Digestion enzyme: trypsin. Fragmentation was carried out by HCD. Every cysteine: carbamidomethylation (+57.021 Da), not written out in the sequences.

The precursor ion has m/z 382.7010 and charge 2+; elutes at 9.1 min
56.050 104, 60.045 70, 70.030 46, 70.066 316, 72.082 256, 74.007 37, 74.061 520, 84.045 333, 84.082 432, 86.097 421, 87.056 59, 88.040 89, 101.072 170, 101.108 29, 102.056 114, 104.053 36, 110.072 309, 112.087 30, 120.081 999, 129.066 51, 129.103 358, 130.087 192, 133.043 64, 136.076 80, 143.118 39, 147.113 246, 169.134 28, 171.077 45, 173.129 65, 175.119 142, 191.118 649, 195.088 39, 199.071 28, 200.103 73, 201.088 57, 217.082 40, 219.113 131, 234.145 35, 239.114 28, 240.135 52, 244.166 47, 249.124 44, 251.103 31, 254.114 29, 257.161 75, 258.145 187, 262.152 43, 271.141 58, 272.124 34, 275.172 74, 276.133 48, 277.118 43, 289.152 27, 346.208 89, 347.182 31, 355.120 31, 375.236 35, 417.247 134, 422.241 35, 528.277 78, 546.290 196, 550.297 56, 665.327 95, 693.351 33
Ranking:
  AFEAAQK (99%)
Mods: none
Chemical formula: C34H53N9O11
Explained intensity: 56%
Bonds covered: 6 of 6
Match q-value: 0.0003
Precursor neutral mass: 763.387 Da
Order taken from the database: none
Peak labels: 84.045 [immonium E-H2O], 84.082 [immonium K-NH3], 101.072 [immonium Q], 101.108 [immonium K], 102.056 [immonium E], 120.081 [immonium F], 129.103 [y1-H2O], 130.087 [y1-NH3], 147.113 [y1], 191.118 [a2], 219.113 [b2], 254.114 [int. EAA-H2O], 257.161 [y2-H2O], 258.145 [y2-NH3], 271.141 [int. AAQ], 272.124 [int. EAA], 275.172 [y2], 346.208 [y3], 347.182 [y6^2+], 417.247 [y4], 528.277 [y5-H2O], 546.290 [y5], 693.351 [y6]